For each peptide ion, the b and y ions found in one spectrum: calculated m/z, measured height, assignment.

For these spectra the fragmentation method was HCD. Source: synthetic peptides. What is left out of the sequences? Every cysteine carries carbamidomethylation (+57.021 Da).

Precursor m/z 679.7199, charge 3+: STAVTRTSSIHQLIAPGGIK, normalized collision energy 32
147.1128 : 27% (y1)
189.0870 : 4% (b2)
260.1241 : 2% (b3)
260.1969 : 4% (y2)
317.2183 : 4% (y3)
374.2398 : 2% (y4)
471.2926 : 71% (y5)
517.3113 : 29% (y10^2)
542.3297 : 40% (y6)
571.3016 : 50% (b11^2)
635.3309 : 100% (b12^2)
655.4138 : 42% (y7)
691.8730 : 62% (b13^2)
748.4150 : 23% (b14^2)
768.4978 : 56% (y8)
783.9335 : 29% (b15^2)
804.4210 : 4% (b8)
889.4814 : 6% (b18^2)
891.4531 : 21% (b9)
896.5564 : 38% (y9)
925.0363 : 12% (y18^2)
946.0234 : 4% (b19^2)
1004.5371 : 73% (b10)
1141.5961 : 17% (b11)

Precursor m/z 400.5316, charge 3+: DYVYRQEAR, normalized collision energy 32
175.1190 : 16% (y1)
246.1561 : 28% (y2)
279.0975 : 8% (b2)
330.1828 : 7% (y5^2)
375.1987 : 4% (y3)
411.7145 : 63% (y6^2)
461.2487 : 100% (y7^2)
503.2572 : 11% (y4)
542.7803 : 6% (y8^2)

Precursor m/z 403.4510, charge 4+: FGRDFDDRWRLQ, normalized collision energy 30
147.0764 : 4% (y1)
238.6162 : 1% (b4^2)
260.1605 : 2% (y2)
379.7246 : 15% (y5^2)
416.2616 : 2% (y3)
437.2381 : 79% (y6^2)
469.5690 : 3% (y10^3)
476.2252 : 4% (b4)
488.5761 : 100% (y11^3)
488.9092 : 73% (b11^3)
494.7516 : 7% (y7^2)
568.2858 : 6% (y8^2)
602.3409 : 5% (y4)
625.7993 : 5% (y9^2)
738.3206 : 1% (b6)

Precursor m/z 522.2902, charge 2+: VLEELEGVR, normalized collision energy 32
175.1190 : 6% (y1)
213.1598 : 27% (b2)
287.1714 : 1% (y5^2)
331.2088 : 16% (y3)
342.2024 : 4% (b3)
460.2514 : 15% (y4)
471.2449 : 2% (b4)
472.7560 : 1% (y8^2)
573.3355 : 21% (y5)
702.3781 : 32% (y6)
831.4207 : 100% (y7)
944.5048 : 18% (y8)

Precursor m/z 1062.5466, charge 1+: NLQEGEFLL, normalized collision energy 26
228.1343 : 14% (b2)
245.1860 : 3% (y2)
356.1928 : 45% (b3)
392.2544 : 6% (y3)
485.2354 : 51% (b4)
542.2569 : 17% (b5)
578.3184 : 3% (y5)
671.2995 : 77% (b6)
707.3610 : 27% (y6)
818.3679 : 100% (b7)
835.4196 : 31% (y7)
931.4520 : 70% (b8)
948.5037 : 4% (y8)

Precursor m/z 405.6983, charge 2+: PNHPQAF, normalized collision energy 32
166.0863 : 100% (y1)
212.1030 : 9% (b2)
223.6110 : 2% (b4^2)
237.1234 : 26% (y2)
287.6403 : 70% (b5^2)
323.1588 : 14% (b6^2)
349.1619 : 84% (b3)
365.1819 : 4% (y3)
446.2146 : 12% (b4)
462.2347 : 19% (y4)
574.2732 : 38% (b5)
645.3104 : 21% (b6)
713.3365 : 8% (y6)

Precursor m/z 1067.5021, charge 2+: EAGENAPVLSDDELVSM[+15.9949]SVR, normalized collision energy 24
175.1190 : 6% (y1)
201.0870 : 1% (b2)
258.1085 : 2% (b3)
274.1874 : 2% (y2)
361.2194 : 10% (y3)
387.1510 : 4% (b4)
501.1940 : 8% (b5)
508.2548 : 5% (y4)
572.2311 : 50% (b6)
595.2868 : 44% (y5)
627.2875 : 2% (y11^2)
669.2839 : 2% (b7)
694.3552 : 12% (y6)
768.3522 : 12% (b8)
781.8901 : 29% (y14^2)
807.4393 : 7% (y7)
817.4087 : 10% (y15^2)
874.4302 : 3% (y16^2)
881.4363 : 13% (b9)
936.4819 : 6% (y8)
967.4622 : 6% (y18^2)
968.4683 : 8% (b10)
1051.5088 : 7% (y9)
1083.4952 : 2% (b11)
1166.5358 : 16% (y10)
1198.5222 : 2% (b12)
1253.5677 : 48% (y11)
1327.5648 : 1% (b13)
1366.6519 : 31% (y12)
1440.6489 : 3% (b14)
1465.7203 : 4% (y13)
1539.7173 : 5% (b15)
1562.7731 : 100% (y14)
1633.8102 : 8% (y15)
1747.8531 : 3% (y16)

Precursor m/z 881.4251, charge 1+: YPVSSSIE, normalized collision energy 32
261.1234 : 100% (b2)
360.1918 : 61% (b3)
447.2238 : 59% (b4)
522.2406 : 11% (y5)
621.2878 : 22% (b6)
718.3618 : 36% (y7)
734.3719 : 19% (b7)

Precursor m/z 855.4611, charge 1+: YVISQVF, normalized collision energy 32
166.0863 : 13% (y1)
263.1390 : 100% (b2)
265.1547 : 15% (y2)
376.2231 : 27% (b3)
393.2133 : 5% (y3)
463.2551 : 11% (b4)
591.3137 : 14% (b5)
690.3821 : 8% (b6)

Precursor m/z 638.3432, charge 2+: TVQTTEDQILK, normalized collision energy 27
147.1128 : 24% (y1)
201.1234 : 71% (b2)
260.1969 : 20% (y2)
329.1819 : 32% (b3)
373.2809 : 8% (y3)
423.7320 : 8% (y7^2)
430.2296 : 8% (b4)
501.3395 : 15% (y4)
538.2852 : 46% (y9^2)
587.8193 : 3% (y10^2)
616.3665 : 27% (y5)
745.4091 : 29% (y6)
846.4567 : 53% (y7)
947.5044 : 100% (y8)
1016.4895 : 2% (b9)
1075.5630 : 85% (y9)

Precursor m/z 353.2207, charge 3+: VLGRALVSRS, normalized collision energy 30
213.1598 : 2% (b2)
349.1830 : 5% (y3)
423.2512 : 68% (y8^2)
448.2514 : 6% (y4)
479.7932 : 100% (y9^2)
497.3195 : 3% (b5)
561.3355 : 3% (y5)
610.4035 : 3% (b6)
632.3726 : 7% (y6)

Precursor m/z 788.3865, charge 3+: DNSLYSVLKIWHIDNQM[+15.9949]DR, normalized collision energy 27
175.1190 : 10% (y1)
230.0771 : 31% (b2)
317.1092 : 38% (b3)
430.1932 : 14% (b4)
437.1813 : 1% (y3)
522.7300 : 12% (y8^2)
565.2399 : 3% (y4)
593.2566 : 5% (b5)
615.7697 : 7% (y9^2)
672.3117 : 8% (y10^2)
679.2828 : 13% (y5)
680.2886 : 5% (b6)
728.8828 : 12% (b12^2)
736.3592 : 15% (y11^2)
785.4248 : 5% (b13^2)
792.9012 : 25% (y12^2)
794.3098 : 25% (y6)
842.4354 : 16% (y13^2)
842.9383 : 16% (b14^2)
885.9514 : 70% (y14^2)
892.4411 : 2% (b8)
899.9598 : 2% (b15^2)
907.3938 : 23% (y7)
967.4831 : 100% (y15^2)
1020.5360 : 1% (b9)
1024.0251 : 21% (y16^2)
1044.4528 : 17% (y8)
1067.5411 : 20% (y17^2)
1133.6201 : 5% (b10)
1230.5320 : 17% (y9)
1319.6995 : 4% (b11)
1343.6161 : 7% (y10)
1471.7111 : 2% (y11)

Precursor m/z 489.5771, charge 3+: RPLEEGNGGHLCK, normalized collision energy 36
147.1128 : 32% (y1)
248.6475 : 2% (b4^2)
254.1611 : 35% (b2)
279.1469 : 37% (y4^2)
307.1435 : 64% (y2)
307.6576 : 10% (y5^2)
313.1689 : 2% (b5^2)
336.1683 : 22% (y6^2)
341.6796 : 2% (b6^2)
367.2452 : 69% (b3)
393.1898 : 5% (y7^2)
420.2275 : 42% (y3)
427.2118 : 7% (b8^2)
496.2878 : 100% (b4)
524.2520 : 19% (b10^2)
557.2864 : 22% (y4)
580.7940 : 2% (b11^2)
614.3079 : 17% (y5)
625.3304 : 40% (b5)
660.8093 : 2% (b12^2)
671.3293 : 40% (y6)
682.3519 : 66% (b6)
785.3723 : 10% (y7)
796.3948 : 10% (b7)
842.3937 : 11% (y8)
853.4163 : 7% (b8)
910.4377 : 42% (b9)
971.4363 : 3% (y9)